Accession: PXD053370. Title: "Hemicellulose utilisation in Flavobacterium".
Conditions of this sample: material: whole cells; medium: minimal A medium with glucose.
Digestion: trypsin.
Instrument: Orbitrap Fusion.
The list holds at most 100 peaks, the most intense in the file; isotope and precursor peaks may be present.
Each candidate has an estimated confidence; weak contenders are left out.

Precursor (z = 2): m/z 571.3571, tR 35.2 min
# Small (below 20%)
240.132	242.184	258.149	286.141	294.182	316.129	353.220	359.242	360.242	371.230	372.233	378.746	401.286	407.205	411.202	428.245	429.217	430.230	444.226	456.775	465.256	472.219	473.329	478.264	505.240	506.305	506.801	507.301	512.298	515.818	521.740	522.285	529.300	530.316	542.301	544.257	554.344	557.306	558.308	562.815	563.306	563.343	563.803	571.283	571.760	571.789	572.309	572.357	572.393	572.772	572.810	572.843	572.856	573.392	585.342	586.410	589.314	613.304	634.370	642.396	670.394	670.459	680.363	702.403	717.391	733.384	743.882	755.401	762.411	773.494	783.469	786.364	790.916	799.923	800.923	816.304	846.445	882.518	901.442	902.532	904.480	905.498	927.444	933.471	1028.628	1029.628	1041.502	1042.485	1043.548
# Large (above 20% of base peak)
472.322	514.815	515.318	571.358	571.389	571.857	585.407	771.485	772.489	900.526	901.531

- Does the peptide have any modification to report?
  No, none.

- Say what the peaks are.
  y3 +AIR = 359.24, y4 +I = 472.32, y5 +I = 585.41, y6 +W = 771.49, y7 +E = 900.53, y8 +K = 1028.63, y8++ = 514.82, b2 +IK = 242.18, b3 +E = 371.23, b4 +W = 557.31, b5 +I = 670.39, b6 +I = 783.47, y7-H2O = 882.52, y8-NH3++ = 506.31, b3-H2O = 353.22, a5 = 642.40, precursor++ = 571.36, EW internal = 316.13, KEW internal = 444.23, y3 isotope = 360.24, b3 isotope = 372.23, y4 isotope = 473.33, y8++ isotope = 515.32, y8++ 2nd isotope = 515.82, b4 isotope = 558.31, y5 isotope = 586.41, y6 isotope = 772.49, y6 2nd isotope = 773.49, y7 isotope = 901.53, y7 2nd isotope = 902.53

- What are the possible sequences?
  {"IKEWIIAIR": 0.99}
Further peaks fit a co-eluting peptide: ILDRGEAGDNVGLLLR, 3+, precursor 570.98. Ions: y3 = 401.29, y5 = 571.39, y6 = 670.46, b7 = 755.40